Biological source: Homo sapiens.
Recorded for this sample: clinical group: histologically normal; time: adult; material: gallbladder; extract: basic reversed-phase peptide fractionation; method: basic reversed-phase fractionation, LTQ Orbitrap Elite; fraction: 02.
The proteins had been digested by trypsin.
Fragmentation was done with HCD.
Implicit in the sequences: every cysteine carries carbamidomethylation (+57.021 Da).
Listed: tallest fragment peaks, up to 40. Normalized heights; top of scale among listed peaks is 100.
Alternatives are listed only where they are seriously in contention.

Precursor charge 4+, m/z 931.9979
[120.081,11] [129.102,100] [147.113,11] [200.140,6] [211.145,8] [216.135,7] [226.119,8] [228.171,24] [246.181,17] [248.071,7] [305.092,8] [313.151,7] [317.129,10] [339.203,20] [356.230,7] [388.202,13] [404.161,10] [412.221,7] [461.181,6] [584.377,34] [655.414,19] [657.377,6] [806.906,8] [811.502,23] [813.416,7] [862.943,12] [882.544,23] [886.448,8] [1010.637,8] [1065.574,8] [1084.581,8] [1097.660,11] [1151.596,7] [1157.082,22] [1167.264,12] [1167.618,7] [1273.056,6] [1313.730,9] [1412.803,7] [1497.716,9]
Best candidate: VKCSGPGLSPGMVRANLPQSFQVDTSKAGVAPLQVK at M+1, probability 0.55 / VKCSGPGLSPGMVRAN(+0.98)LPQSFQVDTSKAGVAPLQVK, probability 0.20 / VKCSGPGLSPGMVRANLPQSFQ(+0.98)VDTSKAGVAPLQVK, probability 0.05 / VKCSGPGLSPGMVRANLPQ(+0.98)SFQVDTSKAGVAPLQVK, probability 0.05
Taxon: Homo sapiens
Neutral mass: 3723.962 Da (M+1 peak)
Ions assigned for the leading candidate:
- 120.081: F immonium
- 129.102: y(1)-H2O
- 147.113: y(1)
- 200.140: int(KA)
- 211.145: b(2)-NH3
- 216.135: int(SK)
- 226.119: int(PQ)
- 228.171: b(2)
- 246.181: y(2)
- 248.071: int(CS)
- 305.092: int(CSG)
- 313.151: int(PQS)
- 339.203: int(LPQ)
- 356.230: y(3)-H2O
- 388.202: b(3)
- 584.377: y(5)
- 655.414: y(6)
- 657.377: y(13)^2
- 811.502: y(8)
- 862.943: b(17)^2
- 882.544: y(9)
- 886.448: b(9)
- 1010.637: y(10)
- 1097.660: y(11)
- 1313.730: y(13)
- 1412.803: y(14)